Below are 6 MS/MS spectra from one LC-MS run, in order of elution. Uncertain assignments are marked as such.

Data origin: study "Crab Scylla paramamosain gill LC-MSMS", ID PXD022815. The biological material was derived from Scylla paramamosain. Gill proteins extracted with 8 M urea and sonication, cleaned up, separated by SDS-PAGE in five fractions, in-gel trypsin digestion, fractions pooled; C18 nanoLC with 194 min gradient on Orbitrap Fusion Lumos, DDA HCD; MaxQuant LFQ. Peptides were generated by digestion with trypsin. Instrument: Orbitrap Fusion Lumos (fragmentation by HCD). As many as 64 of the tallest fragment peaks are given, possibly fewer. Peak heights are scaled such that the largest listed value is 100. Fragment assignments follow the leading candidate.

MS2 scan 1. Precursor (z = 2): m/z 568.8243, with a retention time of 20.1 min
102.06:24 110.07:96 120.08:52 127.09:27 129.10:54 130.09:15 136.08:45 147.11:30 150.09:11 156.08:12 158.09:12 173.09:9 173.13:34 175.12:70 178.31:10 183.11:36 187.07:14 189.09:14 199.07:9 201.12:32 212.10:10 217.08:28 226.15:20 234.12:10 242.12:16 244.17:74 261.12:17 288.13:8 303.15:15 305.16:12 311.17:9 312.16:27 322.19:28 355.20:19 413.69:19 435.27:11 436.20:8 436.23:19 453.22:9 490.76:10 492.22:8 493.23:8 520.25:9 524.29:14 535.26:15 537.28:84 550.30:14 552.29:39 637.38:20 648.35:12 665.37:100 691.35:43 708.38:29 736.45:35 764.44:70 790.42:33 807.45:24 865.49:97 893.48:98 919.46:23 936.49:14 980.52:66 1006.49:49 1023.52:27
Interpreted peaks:
- Imm-E, 102.06
- y1-H2O, 129.10
- y1-NH3, 130.09
- y1, 147.11
- y2-H2O, 226.15
- b2, 242.12
- y2, 244.17
- PNV internal, 311.17
- y3-H2O, 355.20
- b4-NH3, 436.20
- b4, 453.22
- a5, 524.29
- b5-NH3, 535.26
- b5, 552.29
- a6, 637.38
- b6-NH3, 648.35
- b6, 665.37
- a7, 736.45
- b7, 764.44
- a8, 865.49
- b8, 893.48
Assignment: (fo)-GRPNVIVEPK (60%)

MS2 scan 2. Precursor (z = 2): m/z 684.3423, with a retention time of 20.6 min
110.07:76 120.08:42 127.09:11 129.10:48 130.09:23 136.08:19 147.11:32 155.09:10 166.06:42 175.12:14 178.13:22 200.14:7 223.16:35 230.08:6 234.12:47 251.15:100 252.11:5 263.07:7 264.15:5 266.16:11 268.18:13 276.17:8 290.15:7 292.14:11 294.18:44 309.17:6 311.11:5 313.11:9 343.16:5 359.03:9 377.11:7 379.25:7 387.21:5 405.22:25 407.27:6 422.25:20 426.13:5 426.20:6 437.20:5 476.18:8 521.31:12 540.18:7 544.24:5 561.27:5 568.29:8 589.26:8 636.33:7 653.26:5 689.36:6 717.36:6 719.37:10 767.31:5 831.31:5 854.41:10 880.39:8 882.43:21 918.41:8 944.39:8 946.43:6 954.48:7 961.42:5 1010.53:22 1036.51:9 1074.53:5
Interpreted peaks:
- Imm-H, 110.07
- Imm-F, 120.08
- y1-H2O, 129.10
- y1-NH3, 130.09
- Imm-Y, 136.08
- y1, 147.11
- a2, 223.16
- DN internal, 230.08
- b2, 251.15
- M(ox)D internal, 263.07
- y2-H2O, 276.17
- y2, 294.18
- HK(carb) internal, 309.17
- YM(ox) internal, 311.11
- DNI internal, 343.16
- M(ox)DN internal, 377.11
- b3-NH3, 405.22
- y3, 407.27
- b3, 422.25
- YM(ox)D internal, 426.13
- y4, 521.31
- YM(ox)DN internal, 540.18
- b4-NH3, 568.29
- y5, 636.33
- y6-CH4SO, 719.37
- y7-CH4SO, 882.43
- b7-NH3, 944.39
- y7, 946.43
- b7, 961.42
Assignment: LHK(carb)YM(ox)DNIFK (90%)
Molecular formula: C62H94N16O17S; Bond coverage: 7 of 9

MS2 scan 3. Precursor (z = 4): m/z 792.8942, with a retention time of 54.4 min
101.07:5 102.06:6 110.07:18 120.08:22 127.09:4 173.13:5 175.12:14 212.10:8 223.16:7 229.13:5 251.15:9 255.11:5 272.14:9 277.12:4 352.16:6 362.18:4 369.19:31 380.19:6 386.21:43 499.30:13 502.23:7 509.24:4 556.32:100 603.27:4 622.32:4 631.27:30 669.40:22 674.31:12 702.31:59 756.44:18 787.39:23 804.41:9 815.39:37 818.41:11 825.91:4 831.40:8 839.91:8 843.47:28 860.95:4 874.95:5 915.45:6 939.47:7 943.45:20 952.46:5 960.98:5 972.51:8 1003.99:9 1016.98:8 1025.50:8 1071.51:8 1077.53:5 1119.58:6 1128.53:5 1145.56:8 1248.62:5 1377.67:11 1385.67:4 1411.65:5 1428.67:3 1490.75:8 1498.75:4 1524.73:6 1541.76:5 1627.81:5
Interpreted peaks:
- Imm-Q, 101.07
- Imm-E, 102.06
- Imm-H, 110.07
- Imm-F, 120.08
- y1, 175.12
- PN internal, 212.10
- LH-CO internal, 223.16
- GK(carb) internal, 229.13
- LH internal, 251.15
- b2-NH3, 255.11
- b2, 272.14
- EF internal, 277.12
- ELH-H2O internal, 362.18
- y3-NH3, 369.19
- ELH internal, 380.19
- y3, 386.21
- y4, 499.30
- b4, 502.23
- HIEE internal, 509.24
- y5, 556.32
- a5, 603.27
- b5, 631.27
- y6, 669.40
- a6, 674.31
- b6, 702.31
- y7, 756.44
- a7, 787.39
- b7, 815.39
- b14-NH3²⁺, 831.40
- b14²⁺, 839.91
- y8, 843.47
- a8, 915.45
- b8, 943.45
- b16-NH3²⁺, 952.46
- b16²⁺, 960.98
- y9, 972.51
- b17-NH3²⁺, 1016.98
- b17²⁺, 1025.50
- b9, 1071.51
- y10, 1119.58
- b10, 1128.53
- y11, 1248.62
- y12, 1377.67
- b12-NH3, 1411.65
- b12, 1428.67
- y13, 1490.75
- b13-NH3, 1524.73
- b13, 1541.76
- y14, 1627.81
Assignment: DRTEEAIQQGK(carb)ELHIEEFESSLGLPNR (85%)
Molecular formula: C134H214N40O49; Bond coverage: 22 of 26

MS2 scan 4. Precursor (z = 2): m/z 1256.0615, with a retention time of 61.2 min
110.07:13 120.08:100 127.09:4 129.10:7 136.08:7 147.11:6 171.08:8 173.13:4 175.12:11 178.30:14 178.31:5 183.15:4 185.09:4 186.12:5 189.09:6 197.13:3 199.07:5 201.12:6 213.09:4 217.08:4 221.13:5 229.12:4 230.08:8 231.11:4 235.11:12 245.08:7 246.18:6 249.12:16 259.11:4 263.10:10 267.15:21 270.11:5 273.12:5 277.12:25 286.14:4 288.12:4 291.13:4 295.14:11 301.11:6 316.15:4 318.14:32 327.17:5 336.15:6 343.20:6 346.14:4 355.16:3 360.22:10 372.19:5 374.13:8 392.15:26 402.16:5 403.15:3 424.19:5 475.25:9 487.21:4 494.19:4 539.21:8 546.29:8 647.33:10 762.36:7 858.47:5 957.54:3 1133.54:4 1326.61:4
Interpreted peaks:
- Imm-F, 120.08
- y1-H2O, 129.10
- y1, 147.11
- b2-H2O, 171.08
- b2, 189.09
- y2, 246.18
- GNS internal, 259.11
- DTA-H2O internal, 270.11
- DLG internal, 286.14
- DTA internal, 288.12
- ADN internal, 301.11
- SLD internal, 316.15
- b3-H2O, 318.14
- b3, 336.15
- y3-NH3, 343.20
- y3, 360.22
- LGNS internal, 372.19
- FED-H2O internal, 374.13
- FED internal, 392.15
- TADN internal, 402.16
- DTAD internal, 403.15
- FFE internal, 424.19
- y4, 475.25
- FFED internal, 539.21
- y5, 546.29
- y6, 647.33
- y7, 762.36
- y11, 1133.54
Assignment: STFFEDFEFDLGNSLDTADNVK (90%)
Molecular formula: C112H159N25O41; Bond coverage: 10 of 21; Cleavage: one end was not made by the enzyme

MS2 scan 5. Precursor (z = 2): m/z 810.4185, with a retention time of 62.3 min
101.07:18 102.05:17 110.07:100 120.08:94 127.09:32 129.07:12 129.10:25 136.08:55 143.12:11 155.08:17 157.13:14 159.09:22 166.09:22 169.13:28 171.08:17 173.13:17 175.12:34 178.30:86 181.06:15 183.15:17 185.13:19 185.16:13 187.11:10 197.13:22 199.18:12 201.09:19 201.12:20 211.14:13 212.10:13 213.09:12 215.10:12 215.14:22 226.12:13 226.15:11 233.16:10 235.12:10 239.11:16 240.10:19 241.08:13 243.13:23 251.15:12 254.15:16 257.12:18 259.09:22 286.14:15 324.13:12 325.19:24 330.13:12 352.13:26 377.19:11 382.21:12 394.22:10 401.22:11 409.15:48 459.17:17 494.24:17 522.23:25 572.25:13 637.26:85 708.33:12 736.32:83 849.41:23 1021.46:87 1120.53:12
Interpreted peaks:
- Imm-Q, 101.07
- Imm-E, 102.05
- Imm-F, 120.08
- a2, 157.13
- y1, 166.09
- b2, 185.13
- b5, 572.25
Assignment: IAEEEIFGPVQQIF (30%)

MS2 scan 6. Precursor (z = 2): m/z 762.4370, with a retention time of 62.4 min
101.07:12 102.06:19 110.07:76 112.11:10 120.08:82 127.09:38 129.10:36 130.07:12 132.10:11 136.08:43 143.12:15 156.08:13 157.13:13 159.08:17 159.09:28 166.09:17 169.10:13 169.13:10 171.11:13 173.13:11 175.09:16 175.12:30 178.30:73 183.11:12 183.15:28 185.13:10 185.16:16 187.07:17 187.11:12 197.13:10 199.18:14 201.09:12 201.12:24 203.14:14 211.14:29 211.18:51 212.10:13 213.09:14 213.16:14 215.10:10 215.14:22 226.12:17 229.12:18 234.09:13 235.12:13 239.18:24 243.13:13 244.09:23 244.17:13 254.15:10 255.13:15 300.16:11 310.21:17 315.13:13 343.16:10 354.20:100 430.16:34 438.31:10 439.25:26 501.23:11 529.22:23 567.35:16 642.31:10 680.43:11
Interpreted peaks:
- Imm-Q, 101.07
- Imm-E, 102.06
- y1, 132.10
- a2, 159.08
- y2-H2O, 185.13
- b2, 187.07
- y2, 203.14
- b3, 315.13
- b4, 430.16
- a5, 501.23
- b5, 529.22
- b6, 642.31
Assignment: DAQDVLKPLVEIAL (75%)